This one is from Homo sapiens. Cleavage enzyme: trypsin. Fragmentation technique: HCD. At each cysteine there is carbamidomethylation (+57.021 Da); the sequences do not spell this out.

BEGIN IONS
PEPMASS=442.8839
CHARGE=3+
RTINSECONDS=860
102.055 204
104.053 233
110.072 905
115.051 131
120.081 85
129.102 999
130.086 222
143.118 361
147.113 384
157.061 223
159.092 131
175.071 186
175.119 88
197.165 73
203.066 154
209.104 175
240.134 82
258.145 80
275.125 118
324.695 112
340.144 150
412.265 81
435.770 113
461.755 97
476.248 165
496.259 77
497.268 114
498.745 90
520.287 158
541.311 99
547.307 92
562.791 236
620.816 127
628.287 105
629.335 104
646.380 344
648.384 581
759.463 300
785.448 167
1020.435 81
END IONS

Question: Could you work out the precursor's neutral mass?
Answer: The m/z less the proton mass (1.00728), all multiplied by 3, is 1325.630 Da.

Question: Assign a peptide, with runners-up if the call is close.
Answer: SDMAHHPTFRK
Confidence: confident

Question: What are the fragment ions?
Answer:
m/z 104.053: immonium M
m/z 110.072: immonium H
m/z 120.081: immonium F
m/z 129.102: y1-H2O
m/z 130.086: y1-NH3
m/z 147.113: y1
m/z 175.071: a2
m/z 203.066: b2
m/z 209.104: internal-AH
m/z 275.125: internal-HH
m/z 324.695: y5++
m/z 340.144: internal-MAH
m/z 461.755: y7++
m/z 497.268: y8++
m/z 562.791: y9++
m/z 648.384: y5
m/z 785.448: y6

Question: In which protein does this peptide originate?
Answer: Lethal(3)malignant brain tumor-like protein 2 (L3MBTL2, Q969R5), residues 395 to 405.

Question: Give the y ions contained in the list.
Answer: y1, y5, y6, y7, y8 and y9.

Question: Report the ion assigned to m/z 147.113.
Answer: m/z 147.113 is y1: the last residue (K), charge 1+.

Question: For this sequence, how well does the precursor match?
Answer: The calculated m/z comes out at 442.8839, for an error of 0.0 ppm.